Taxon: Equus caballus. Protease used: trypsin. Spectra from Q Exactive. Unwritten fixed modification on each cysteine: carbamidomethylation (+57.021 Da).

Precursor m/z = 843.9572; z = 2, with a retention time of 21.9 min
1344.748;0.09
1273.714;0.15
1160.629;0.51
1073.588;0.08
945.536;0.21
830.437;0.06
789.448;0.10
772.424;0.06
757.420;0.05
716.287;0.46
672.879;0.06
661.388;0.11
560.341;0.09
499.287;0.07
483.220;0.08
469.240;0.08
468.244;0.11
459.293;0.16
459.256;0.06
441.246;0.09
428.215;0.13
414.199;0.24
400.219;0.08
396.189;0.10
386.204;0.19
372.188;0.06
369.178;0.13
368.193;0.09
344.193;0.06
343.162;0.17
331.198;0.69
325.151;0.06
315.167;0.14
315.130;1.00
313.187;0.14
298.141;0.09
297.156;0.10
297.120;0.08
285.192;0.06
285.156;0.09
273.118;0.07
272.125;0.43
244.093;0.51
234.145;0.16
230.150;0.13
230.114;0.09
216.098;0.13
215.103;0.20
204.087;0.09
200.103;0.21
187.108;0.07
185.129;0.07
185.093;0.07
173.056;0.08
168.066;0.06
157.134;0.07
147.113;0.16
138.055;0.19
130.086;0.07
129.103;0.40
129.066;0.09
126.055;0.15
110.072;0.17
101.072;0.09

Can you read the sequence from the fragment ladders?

Neutral precursor mass: 1685.900 Da, from m/z 843.9572 at charge 2+.

The y series is read from the C-terminus and starts from water plus a proton (19.018):
y1 147.113: +128.095 = K
y2 234.145: +87.032 = S
y3 331.198: +97.053 = P
y4 459.293: +128.095 = K
y5 560.341: +101.048 = T
y6 661.388: +101.047 = T
y7 789.448: +128.060 = Q
y(n) 945.536: +156.088 = a gap consistent with R, or G + V
y(n) 1073.588: +128.052 = Q
y(n) 1160.629: +87.041 = S
y(n) 1273.714: +113.085 = L/I
y(n) 1344.748: +71.034 = A
The whole peptide (MH+) lies 342.16 above the last y ion, matching a stretch of undetermined residues

Here is the b series, read from the N-terminus and starting from a proton (1.007):
b2 215.103: +214.096 = a gap consistent with D + V
b3 272.125: +57.022 = G
b4 343.162: +71.037 = A
b5 414.199: +71.037 = A

Sequence with mass gaps: <gap 214.096>GAALSQ<gap 156.088>QTTKPSK. L stands for leucine or isoleucine, which have the same mass.

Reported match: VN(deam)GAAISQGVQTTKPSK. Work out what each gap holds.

214.096: VN(deam), 214.095 by calculation
156.088: GV, 156.090 by calculation
Calculated mass 1685.895 Da; observed 1685.900 Da.

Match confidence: 0.95
Marked peaks:
101.072 immonium Q
129.066 int(GA)
129.103 y1-H2O
130.086 y1-NH3
147.113 y1
157.134 int(AI-CO)
173.056 int(N(deam)G)
185.093 int(PS)
185.129 int(AI)
187.108 a2
200.103 int(GAA)
215.103 b2
216.098 int(SQ)
230.114 int(QT)
230.150 int(TK)
234.145 y2
244.093 int(N(deam)GA)
272.125 b3
273.118 int(SQG)
285.156 int(QGV)
313.187 y3-H2O
315.130 int(N(deam)GAA)
315.167 a4
325.151 b4-H2O
331.198 y3
343.162 b4
372.188 int(SQGV)
386.204 a5
396.189 b5-H2O
400.219 int(AISQ)
414.199 b5
459.256 int(QTTK)
459.293 y4
560.341 y5
661.388 y6
672.879 y13++
772.424 y7-NH3
789.448 y7
945.536 y9
1073.588 y10
1160.629 y11
1273.714 y12
1344.748 y13